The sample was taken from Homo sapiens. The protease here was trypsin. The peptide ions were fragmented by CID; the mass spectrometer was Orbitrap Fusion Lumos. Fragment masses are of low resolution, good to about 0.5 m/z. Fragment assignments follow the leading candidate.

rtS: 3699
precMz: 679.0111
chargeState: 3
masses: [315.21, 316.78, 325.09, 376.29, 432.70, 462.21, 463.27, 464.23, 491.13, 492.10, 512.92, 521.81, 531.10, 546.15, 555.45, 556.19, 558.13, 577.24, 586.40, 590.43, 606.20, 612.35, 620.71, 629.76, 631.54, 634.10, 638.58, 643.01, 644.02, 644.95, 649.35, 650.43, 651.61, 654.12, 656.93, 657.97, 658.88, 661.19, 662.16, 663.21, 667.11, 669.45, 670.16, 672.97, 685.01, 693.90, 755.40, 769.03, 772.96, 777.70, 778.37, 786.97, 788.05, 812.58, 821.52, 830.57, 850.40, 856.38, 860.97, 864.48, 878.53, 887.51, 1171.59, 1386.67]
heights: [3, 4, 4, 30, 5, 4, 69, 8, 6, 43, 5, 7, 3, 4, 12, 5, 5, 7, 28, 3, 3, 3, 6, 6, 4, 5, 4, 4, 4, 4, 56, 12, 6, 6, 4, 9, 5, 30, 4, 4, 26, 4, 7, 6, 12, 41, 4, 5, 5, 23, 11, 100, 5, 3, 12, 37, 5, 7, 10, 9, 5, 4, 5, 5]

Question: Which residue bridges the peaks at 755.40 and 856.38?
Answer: Delta = 100.98; match: threonine (T) (residue mass 101.05).

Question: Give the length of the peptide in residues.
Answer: Its length is 16 residues.

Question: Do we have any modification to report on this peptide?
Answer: Yes, list a TMT 6/10/11-plex tag on K16.

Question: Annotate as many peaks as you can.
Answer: 315.21 b3, 376.29 y1, 432.70 y5++, 463.27 y2, 464.23 y2 M+1, 521.81 b10++, 586.40 b11++, 590.43 y7++, 629.76 b12++, 649.35 y3, 650.43 y3 M+1, 669.45 y9++, 685.01 b13-H2O++, 693.90 b13++, 755.40 b8, 777.70 b14-H2O++, 786.97 b14++, 812.58 y12++, 821.52 b15-H2O++, 830.57 b15++, 856.38 b9, 860.97 y13++, 864.48 y5, 1171.59 b11, 1386.67 b13

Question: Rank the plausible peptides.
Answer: SARPQTGGTWESQWSK[+229.1629]
Confidence: very strong

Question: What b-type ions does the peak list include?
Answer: b3, b8, b9, b10, b11, b12, b13, b14 and b15.

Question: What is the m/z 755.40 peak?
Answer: The peak at m/z 755.40 is b8: the first 8 residues (SARPQTGG), charge 1+.

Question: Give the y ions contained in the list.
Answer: y1, y2, y3, y5, y7, y9, y12 and y13.

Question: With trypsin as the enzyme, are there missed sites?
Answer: Zero missed sites.